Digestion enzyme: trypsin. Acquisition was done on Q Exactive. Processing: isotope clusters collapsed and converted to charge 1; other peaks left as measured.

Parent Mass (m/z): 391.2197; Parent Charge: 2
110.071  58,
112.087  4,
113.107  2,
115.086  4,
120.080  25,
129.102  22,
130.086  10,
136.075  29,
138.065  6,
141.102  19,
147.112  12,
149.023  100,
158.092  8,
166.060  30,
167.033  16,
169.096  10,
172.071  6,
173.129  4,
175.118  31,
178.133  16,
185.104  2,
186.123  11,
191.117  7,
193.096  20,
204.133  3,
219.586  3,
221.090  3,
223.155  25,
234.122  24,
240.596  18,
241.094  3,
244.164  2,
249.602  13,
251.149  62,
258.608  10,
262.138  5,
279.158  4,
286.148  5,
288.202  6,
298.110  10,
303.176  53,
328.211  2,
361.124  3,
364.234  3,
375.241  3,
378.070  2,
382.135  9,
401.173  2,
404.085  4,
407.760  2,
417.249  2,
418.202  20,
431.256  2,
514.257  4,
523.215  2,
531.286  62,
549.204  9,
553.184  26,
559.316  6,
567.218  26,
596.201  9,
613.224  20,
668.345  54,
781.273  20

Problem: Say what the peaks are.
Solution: immonium H (110.071), immonium R-NH3 (112.087), y1-NH3 (158.092), y1 (175.118), a2 (223.155), b2 (251.149), y3-NH3 (286.148), y3 (303.176), b3 (364.234), y4-NH3 (401.173), y4 (418.202), y5-NH3 (514.257), y5 (531.286), y6 (668.345)

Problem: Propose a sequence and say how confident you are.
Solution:
1. LHLDGAR	95%